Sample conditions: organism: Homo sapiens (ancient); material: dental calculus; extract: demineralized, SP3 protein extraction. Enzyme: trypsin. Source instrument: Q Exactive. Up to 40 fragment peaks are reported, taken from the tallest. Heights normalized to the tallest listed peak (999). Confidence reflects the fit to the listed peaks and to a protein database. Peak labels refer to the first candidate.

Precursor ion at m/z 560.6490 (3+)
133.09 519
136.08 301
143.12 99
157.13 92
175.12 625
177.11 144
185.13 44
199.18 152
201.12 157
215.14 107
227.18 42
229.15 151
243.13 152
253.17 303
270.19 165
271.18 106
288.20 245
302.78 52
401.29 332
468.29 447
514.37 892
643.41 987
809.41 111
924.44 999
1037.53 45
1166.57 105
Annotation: y1 (175.12), y2 (288.20), y3 (401.29), y4 (514.37), y5 (643.41), b2 (270.19), b4 (468.29), b7 (809.41), b8 (924.44), b9 (1037.53), b10 (1166.57), y2-NH3 (271.18), b2-NH3 (253.17), int. II-CO (199.18), int. LE-CO (215.14), int. II (227.18), int. LE (243.13)
Sequence: LRPTPEDN(+0.98)LEIILR
Conf.: 99%
Formula: C74H126N20O24
Monoisotopic mass: 1678.9254 Da
Mass error: -0.1 ppm
Intensity explained: 79%
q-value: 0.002
Measured neutral mass: 1678.925 Da
Stretches of unproven order: L1-R2, P3-T4, P5-D7